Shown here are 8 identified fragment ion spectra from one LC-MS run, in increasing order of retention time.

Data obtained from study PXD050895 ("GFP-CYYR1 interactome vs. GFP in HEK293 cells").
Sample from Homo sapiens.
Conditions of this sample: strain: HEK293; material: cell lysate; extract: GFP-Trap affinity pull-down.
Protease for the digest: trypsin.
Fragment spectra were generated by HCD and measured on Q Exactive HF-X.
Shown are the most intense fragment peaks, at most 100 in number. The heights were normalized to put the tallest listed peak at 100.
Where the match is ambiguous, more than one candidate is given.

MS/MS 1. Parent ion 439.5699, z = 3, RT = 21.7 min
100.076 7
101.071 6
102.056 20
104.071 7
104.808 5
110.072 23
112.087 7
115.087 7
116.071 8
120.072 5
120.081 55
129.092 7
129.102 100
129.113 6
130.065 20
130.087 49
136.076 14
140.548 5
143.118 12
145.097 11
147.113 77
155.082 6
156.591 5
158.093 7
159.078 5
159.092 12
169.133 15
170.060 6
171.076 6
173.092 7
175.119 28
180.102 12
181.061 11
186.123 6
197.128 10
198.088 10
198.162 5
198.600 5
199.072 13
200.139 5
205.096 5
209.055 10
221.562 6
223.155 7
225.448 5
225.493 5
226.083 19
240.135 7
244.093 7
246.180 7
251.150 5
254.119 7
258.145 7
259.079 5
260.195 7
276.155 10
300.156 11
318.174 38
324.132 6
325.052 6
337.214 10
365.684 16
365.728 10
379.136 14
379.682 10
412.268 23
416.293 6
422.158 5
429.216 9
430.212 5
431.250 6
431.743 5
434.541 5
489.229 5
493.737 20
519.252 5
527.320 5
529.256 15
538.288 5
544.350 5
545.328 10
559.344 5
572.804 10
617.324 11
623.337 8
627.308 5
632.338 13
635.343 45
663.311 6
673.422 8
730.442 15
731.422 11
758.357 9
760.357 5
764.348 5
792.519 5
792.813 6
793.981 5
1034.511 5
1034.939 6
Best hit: ATYREHVEAIK (99%)
Backbone bonds with an ion: 7 of 10
Measured neutral mass: 1315.688 Da
Interpreted peaks: 102.056 = immonium E | 110.072 = immonium H | 112.087 = immonium R-NH3 | 129.102 = y1-H2O+ | 129.113 = immonium R | 130.087 = y1-NH3+ | 136.076 = immonium Y | 145.097 = a2+ | 147.113 = y1+ | 155.082 = b2-H2O+ | 173.092 = b2+ | 260.195 = y2+ | 300.156 = internal VEA | 379.682 = b6++ | 429.216 = b7++ | 493.737 = b8++ | 529.256 = b9++ | 559.344 = y5+ | 572.804 = y9++ | 623.337 = y10++ | 758.357 = b6+
Probable co-eluting peptide: FGKEVAVK, charge 2, m/z 439.26; its peaks: 205.096 = b2+ | 246.180 = y2+ | 545.328 = y5+ | 632.338 = b6+ | 673.422 = y6+ | 730.442 = y7+

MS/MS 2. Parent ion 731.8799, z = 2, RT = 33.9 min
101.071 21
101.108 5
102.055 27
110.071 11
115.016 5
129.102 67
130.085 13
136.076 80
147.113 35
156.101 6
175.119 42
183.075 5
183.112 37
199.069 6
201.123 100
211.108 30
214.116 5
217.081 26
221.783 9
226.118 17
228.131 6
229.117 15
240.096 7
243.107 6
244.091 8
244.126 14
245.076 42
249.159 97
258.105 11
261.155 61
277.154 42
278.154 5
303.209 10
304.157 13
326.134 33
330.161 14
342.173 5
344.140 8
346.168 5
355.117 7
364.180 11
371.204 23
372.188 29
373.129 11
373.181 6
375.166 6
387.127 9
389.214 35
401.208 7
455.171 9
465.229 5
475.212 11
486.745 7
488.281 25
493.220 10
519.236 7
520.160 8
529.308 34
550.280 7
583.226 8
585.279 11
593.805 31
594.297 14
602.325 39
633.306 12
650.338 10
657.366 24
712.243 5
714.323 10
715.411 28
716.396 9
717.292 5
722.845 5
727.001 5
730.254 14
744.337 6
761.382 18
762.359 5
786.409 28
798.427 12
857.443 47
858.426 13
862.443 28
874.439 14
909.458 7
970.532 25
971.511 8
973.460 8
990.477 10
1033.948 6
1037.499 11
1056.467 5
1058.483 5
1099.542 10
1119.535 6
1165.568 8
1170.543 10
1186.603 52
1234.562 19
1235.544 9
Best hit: YLSELAEQPERK (99%)
Backbone bonds with an ion: 10 of 11
Measured neutral mass: 1461.745 Da
Interpreted peaks: 101.071 = immonium Q | 101.108 = immonium K | 102.055 = immonium E | 129.102 = y1-H2O+ | 130.085 = y1-NH3+ | 136.076 = immonium Y | 147.113 = y1+ | 249.159 = a2+ | 277.154 = b2+ | 303.209 = y2+ | 364.180 = b3+ | 475.212 = b4-H2O+ | 493.220 = b4+ | 529.308 = y4+ | 593.805 = y10++ | 650.338 = y11++ | 657.366 = y5+ | 786.409 = y6+ | 857.443 = y7+ | 970.532 = y8+ | 1186.603 = y10+
Probable co-eluting peptide: EVDEQM[Oxidation]LNVQNK, charge 2, m/z 731.84; its peaks: 229.117 = b2+ | 261.155 = y2+ | 389.214 = y3+ | 488.281 = y4+ | 602.325 = y5+ | 715.411 = y6+ | 862.443 = y7+ | 1234.562 = y10+

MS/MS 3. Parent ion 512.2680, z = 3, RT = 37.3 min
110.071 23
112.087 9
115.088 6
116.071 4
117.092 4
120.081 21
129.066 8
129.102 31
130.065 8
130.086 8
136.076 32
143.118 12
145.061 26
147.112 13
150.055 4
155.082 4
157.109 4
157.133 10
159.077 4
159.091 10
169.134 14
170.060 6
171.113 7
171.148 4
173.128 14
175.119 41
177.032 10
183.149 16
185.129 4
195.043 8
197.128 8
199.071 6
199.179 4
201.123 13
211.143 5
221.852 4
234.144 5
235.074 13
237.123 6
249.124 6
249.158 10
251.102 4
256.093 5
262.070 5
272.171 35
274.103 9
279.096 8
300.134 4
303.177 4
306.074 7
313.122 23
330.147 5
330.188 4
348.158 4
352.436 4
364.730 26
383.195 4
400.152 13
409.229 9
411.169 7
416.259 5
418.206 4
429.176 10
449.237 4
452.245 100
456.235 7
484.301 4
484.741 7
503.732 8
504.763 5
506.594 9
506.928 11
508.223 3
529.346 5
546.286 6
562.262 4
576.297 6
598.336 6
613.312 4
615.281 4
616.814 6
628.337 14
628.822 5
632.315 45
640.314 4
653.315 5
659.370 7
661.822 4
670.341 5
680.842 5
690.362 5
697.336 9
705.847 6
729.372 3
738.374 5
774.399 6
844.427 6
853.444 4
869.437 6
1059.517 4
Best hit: RVFNDCRDIIQR (99%)
Backbone bonds with an ion: 6 of 11
Measured neutral mass: 1533.782 Da
Interpreted peaks: 112.087 = immonium R-NH3 | 120.081 = b2-NH3++ | 157.109 = y1-H2O+ | 175.119 = y1+ | 303.177 = y2+ | 416.259 = y3+ | 452.245 = y7++ | 503.732 = b8++ | 506.594 = precursor-NH3+++ | 506.928 = precursor-NH3+++ M+1 | 529.346 = y4+ | 616.814 = b10++ | 632.315 = b5+ | 640.314 = y10++ | 680.842 = b11++

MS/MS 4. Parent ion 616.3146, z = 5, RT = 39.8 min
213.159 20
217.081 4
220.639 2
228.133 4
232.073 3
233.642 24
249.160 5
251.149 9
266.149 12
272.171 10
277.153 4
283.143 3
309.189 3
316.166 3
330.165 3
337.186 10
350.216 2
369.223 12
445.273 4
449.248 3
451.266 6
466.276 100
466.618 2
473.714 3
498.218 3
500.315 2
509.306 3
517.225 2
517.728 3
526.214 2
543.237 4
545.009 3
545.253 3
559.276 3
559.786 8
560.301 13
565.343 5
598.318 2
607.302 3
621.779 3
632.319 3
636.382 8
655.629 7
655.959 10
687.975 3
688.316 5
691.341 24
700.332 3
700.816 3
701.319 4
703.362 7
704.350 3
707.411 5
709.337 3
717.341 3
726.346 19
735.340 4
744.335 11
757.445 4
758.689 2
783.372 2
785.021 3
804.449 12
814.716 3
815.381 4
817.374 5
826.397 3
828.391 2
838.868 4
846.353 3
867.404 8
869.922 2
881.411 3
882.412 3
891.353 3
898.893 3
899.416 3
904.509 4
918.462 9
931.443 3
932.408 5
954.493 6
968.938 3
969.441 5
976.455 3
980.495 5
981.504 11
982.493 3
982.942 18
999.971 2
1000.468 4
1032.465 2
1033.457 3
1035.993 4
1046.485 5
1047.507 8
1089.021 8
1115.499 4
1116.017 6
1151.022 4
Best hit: LVCQGSEGALGHGVGPHQHSGPAPPAAVPPPR (90%)
Backbone bonds with an ion: 11 of 31
Measured neutral mass: 3076.537 Da
Interpreted peaks: 213.159 = b2+ | 233.642 = y4++ | 266.149 = internal PAP | 272.171 = y2+ | 316.166 = b3+ | 337.186 = internal APPA | 369.223 = y3+ | 449.248 = y4-NH3+ | 451.266 = y9++ | 466.276 = y4+ | 565.343 = y5+ | 636.382 = y6+ | 707.411 = y7+ | 726.346 = b23+++ | 758.689 = b24+++ | 814.716 = b26+++ | 954.493 = y20-H2O++ | 976.455 = b20++ | 1089.021 = b23++

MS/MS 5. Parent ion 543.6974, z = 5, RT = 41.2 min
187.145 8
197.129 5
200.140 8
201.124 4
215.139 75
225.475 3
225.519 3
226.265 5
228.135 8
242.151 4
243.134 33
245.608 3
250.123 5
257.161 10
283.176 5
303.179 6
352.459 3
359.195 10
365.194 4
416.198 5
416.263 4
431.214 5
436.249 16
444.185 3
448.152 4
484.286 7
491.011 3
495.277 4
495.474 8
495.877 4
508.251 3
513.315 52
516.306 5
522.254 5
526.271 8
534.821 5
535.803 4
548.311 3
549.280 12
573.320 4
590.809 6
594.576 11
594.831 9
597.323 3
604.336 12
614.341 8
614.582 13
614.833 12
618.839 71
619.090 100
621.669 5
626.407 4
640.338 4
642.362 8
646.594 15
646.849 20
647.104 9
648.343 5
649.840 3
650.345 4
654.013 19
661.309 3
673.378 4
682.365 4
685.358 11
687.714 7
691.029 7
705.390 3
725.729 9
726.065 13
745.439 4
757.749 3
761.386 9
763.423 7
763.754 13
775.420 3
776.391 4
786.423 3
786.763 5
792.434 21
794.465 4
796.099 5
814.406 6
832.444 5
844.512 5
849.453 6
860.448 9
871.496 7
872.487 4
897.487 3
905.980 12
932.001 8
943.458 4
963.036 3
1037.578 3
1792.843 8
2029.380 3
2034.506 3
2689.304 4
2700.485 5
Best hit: IEPSINHILSTRKPGKEEGDPLQR (99%)
Backbone bonds with an ion: 14 of 23
Measured neutral mass: 2713.451 Da
Interpreted peaks: 215.139 = a2+ | 243.134 = b2+ | 257.161 = y4++ | 283.176 = internal KPG | 303.179 = y2+ | 365.194 = internal INH | 416.263 = y3+ | 495.277 = y22^5 | 495.474 = y22^5 M+1 | 513.315 = y4+ | 549.280 = internal PSINH | 604.336 = y16+++ | 685.358 = y6+ | 687.714 = y18+++ | 725.729 = y19+++ | 726.065 = y19+++ M+1 | 745.439 = b13++ | 763.423 = y20+++ | 763.754 = y20+++ M+1 | 792.434 = y21+++ | 814.406 = y7+ | 849.453 = y15++ | 897.487 = y16-NH3++ | 943.458 = y8+

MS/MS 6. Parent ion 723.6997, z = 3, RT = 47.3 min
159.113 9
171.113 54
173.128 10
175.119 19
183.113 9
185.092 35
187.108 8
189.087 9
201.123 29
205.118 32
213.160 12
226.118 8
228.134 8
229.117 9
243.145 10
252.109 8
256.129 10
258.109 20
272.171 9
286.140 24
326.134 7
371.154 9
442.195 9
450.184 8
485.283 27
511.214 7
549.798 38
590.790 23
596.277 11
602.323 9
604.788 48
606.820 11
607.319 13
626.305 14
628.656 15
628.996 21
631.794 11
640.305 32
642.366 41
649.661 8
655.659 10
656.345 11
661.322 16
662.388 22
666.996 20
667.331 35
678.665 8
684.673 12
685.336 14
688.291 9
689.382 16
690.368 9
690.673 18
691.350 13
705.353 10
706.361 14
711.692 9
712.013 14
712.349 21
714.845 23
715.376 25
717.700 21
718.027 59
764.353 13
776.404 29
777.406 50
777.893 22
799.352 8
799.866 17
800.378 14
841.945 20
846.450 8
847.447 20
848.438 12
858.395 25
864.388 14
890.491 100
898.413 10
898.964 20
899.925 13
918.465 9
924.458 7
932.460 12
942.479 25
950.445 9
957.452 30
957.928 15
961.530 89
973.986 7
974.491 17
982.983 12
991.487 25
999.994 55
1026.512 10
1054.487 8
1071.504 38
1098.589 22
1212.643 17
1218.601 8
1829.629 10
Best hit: GLDSNKNEVNHAIDRVTTSV (99%)
Backbone bonds with an ion: 15 of 19
Measured neutral mass: 2168.077 Da
Interpreted peaks: 171.113 = b2+ | 173.128 = internal VT-CO | 183.113 = internal VT-H2O | 187.108 = y2-H2O+ | 189.087 = internal TS | 201.123 = internal VT | 205.118 = y2+ | 229.117 = internal LD | 243.145 = internal NK | 252.109 = internal NH | 286.140 = b3+ | 549.798 = y10++ | 596.277 = b11-NH3++ | 604.788 = b11++ | 606.820 = y11++ | 607.319 = y11++ M+1 | 628.656 = y17+++ | 628.996 = y17+++ M+1 | 631.794 = b12-NH3++ | 640.305 = b12++ | 662.388 = y6+ | 666.996 = y18+++ | 667.331 = y18+++ M+1 | 717.700 = precursor-H2O+++ | 718.027 = precursor-NH3+++ | 777.406 = y7+ | 777.893 = y14++ | 841.945 = y15++ | 858.395 = b8+ | 890.491 = y8+ | 898.964 = y16++ | 932.460 = b17++ | 942.479 = y17++ | 957.452 = b9+ | 961.530 = y9+ | 973.986 = b18-H2O++ | 974.491 = b18-H2O++ M+1 | 982.983 = b18++ | 991.487 = y18-NH3++ | 999.994 = y18++ | 1026.512 = b19++ | 1054.487 = b10-NH3+ | 1071.504 = b10+ | 1098.589 = y10+ | 1212.643 = y11+

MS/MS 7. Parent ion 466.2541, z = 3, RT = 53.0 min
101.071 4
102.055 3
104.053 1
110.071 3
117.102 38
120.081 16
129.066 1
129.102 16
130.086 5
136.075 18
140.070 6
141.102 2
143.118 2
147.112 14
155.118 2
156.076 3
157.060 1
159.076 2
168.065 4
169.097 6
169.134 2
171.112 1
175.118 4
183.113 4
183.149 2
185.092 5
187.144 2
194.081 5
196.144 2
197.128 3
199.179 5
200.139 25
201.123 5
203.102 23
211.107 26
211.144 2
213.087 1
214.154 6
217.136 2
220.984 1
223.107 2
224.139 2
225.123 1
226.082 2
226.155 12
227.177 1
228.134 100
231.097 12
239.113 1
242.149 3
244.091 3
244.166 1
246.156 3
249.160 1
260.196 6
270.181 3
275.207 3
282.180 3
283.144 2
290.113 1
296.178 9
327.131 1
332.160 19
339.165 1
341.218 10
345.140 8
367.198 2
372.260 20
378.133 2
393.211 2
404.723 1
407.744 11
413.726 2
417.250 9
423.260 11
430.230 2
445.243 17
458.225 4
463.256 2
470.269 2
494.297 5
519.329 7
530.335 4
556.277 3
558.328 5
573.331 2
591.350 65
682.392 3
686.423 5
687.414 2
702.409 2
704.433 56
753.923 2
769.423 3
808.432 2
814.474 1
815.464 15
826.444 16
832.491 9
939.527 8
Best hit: TENLLGSYFPKK (99%)
Backbone bonds with an ion: 10 of 11
Measured neutral mass: 1395.740 Da
Interpreted peaks: 102.055 = immonium E | 120.081 = immonium F | 129.102 = y1-H2O+ | 130.086 = y1-NH3+ | 136.075 = immonium Y | 147.112 = y1+ | 203.102 = a2+ | 213.087 = b2-H2O+ | 231.097 = b2+ | 275.207 = y2+ | 327.131 = b3-H2O+ | 345.140 = b3+ | 372.260 = y3+ | 404.723 = y7-H2O++ | 413.726 = y7++ | 430.230 = a4+ | 458.225 = b4+ | 470.269 = y8++ | 519.329 = y4+ | 682.392 = y5+ | 769.423 = y6+ | 808.432 = y7-H2O+ | 826.444 = y7+ | 939.527 = y8+
Probable co-eluting peptide: VQLPAYLK, charge 2, m/z 466.28; its peaks: 228.134 = b2+ | 260.196 = y2+ | 341.218 = b3+ | 423.260 = y3+ | 494.297 = y4+ | 591.350 = y5+ | 704.433 = y6+ | 832.491 = y7+

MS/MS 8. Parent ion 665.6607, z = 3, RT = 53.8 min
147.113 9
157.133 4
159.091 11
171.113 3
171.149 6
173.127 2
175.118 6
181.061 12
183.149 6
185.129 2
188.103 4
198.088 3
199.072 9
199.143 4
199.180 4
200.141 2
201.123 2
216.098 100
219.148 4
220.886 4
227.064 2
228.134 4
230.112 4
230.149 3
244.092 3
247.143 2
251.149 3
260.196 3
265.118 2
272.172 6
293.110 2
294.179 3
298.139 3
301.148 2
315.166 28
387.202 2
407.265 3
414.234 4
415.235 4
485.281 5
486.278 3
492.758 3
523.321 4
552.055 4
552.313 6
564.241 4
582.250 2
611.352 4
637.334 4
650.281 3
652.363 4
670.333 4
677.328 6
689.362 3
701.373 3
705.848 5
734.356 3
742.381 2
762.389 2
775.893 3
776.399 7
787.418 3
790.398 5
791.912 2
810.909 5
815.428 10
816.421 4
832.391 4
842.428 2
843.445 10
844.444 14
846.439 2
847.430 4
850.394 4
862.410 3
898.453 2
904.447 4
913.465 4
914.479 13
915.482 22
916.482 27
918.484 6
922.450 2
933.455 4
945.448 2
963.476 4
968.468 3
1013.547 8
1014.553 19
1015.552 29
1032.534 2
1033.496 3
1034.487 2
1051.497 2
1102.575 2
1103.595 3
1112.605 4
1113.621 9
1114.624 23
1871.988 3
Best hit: EDSIHILNEEYETKFK (90%)
Backbone bonds with an ion: 10 of 15
Measured neutral mass: 1993.960 Da
Interpreted peaks: 147.113 = y1+ | 227.064 = b2-H2O+ | 294.179 = y2+ | 523.321 = y4+ | 564.241 = b5-H2O+ | 582.250 = b5+ | 652.363 = y5+ | 677.328 = b6-H2O+ | 775.893 = y12++ | 790.398 = b7-H2O+ | 815.428 = y6+ | 904.447 = b8-H2O+ | 922.450 = b8+ | 933.455 = y15++ | 1033.496 = b9-H2O+ | 1034.487 = b9-NH3+ | 1051.497 = b9+